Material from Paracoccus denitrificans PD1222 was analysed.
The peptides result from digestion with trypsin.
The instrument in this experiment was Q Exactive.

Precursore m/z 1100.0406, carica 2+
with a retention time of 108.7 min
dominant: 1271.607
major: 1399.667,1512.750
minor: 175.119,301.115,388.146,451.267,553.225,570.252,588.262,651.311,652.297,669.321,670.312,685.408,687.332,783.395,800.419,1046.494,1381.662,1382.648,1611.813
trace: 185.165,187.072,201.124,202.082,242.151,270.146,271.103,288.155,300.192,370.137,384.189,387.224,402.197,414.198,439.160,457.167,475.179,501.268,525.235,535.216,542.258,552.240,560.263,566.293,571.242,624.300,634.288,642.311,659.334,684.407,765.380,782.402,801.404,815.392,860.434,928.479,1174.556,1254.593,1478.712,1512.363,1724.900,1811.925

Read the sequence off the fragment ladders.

The precursor appears at m/z 1100.0406 with charge 2+; its neutral mass is 2198.067 Da.

The y series goes from the C-terminus, and its starting value is water plus a proton (19.018):
y1 175.119: +156.101 = R
y3 451.267: +276.148 = a gap consistent with L/I + Y
y4 566.293: +115.026 = D
y6 860.434: +294.141 = a mass that would fit F + F
y 1046.494: +186.060 = a gap consistent with W, or A + D, or E + G
y 1174.556: +128.062 = Q
y 1271.607: +97.051 = P
y 1399.667: +128.060 = Q
y 1512.750: +113.083 = L/I
y 1611.813: +99.063 = V
y 1724.900: +113.087 = L/I
y 1811.925: +87.025 = S
Taking the last y ion from MH+ leaves 387.15 = residues not identified by this step

b series from the N-terminal end, starting value H+ (1.007):
b 187.072: +186.065 = a gap consistent with W, or A + D, or E + G
b 301.115: +114.043 = N
b 388.146: +87.031 = S
b 475.179: +87.033 = S
b 588.262: +113.083 = L/I
b 687.332: +99.070 = V
b 800.419: +113.087 = L/I
b 928.479: +128.060 = Q

So far the sequence reads [186.065 Da]NSSLVLQPQ[186.060 Da][294.141 Da]D[276.148 Da]R, with masses in place of the unread parts. Each L may be isoleucine.

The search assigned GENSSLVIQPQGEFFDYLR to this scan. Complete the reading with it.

GE weighs 186.064, for the gap of 186.065.
GE weighs 186.064, for the gap of 186.060.
FF weighs 294.137, for the gap of 294.141.
YL weighs 276.147, for the gap of 276.148.
Peptide mass: 2198.064 Da (calculated).

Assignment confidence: firm, 99%
Peak annotations: 175.119 -> y(1) | 451.267 -> y(3) | 566.293 -> y(4) | 860.434 -> y(6) | 1046.494 -> y(8) | 1174.556 -> y(9) | 1271.607 -> y(10) | 1399.667 -> y(11) | 1512.750 -> y(12) | 1611.813 -> y(13) | 1724.900 -> y(14) | 1811.925 -> y(15) | 187.072 -> b(2) | 301.115 -> b(3) | 388.146 -> b(4) | 475.179 -> b(5) | 588.262 -> b(6) | 687.332 -> b(7) | 800.419 -> b(8) | 928.479 -> b(9) | 1381.662 -> y(11)-H2O | 1382.648 -> y(11)-NH3 | 370.137 -> b(4)-H2O | 457.167 -> b(5)-H2O | 570.252 -> b(6)-H2O | 571.242 -> b(6)-NH3 | 669.321 -> b(7)-H2O | 670.312 -> b(7)-NH3 | 782.402 -> b(8)-H2O | 783.395 -> b(8)-NH3 | 659.334 -> a(7) | 201.124 -> int SL | 202.082 -> int NS | 242.151 -> int IQ | 270.146 -> int SSL-H2O | 288.155 -> int SSL | 300.192 -> int SLV | 387.224 -> int SSLV | 402.197 -> int NSSL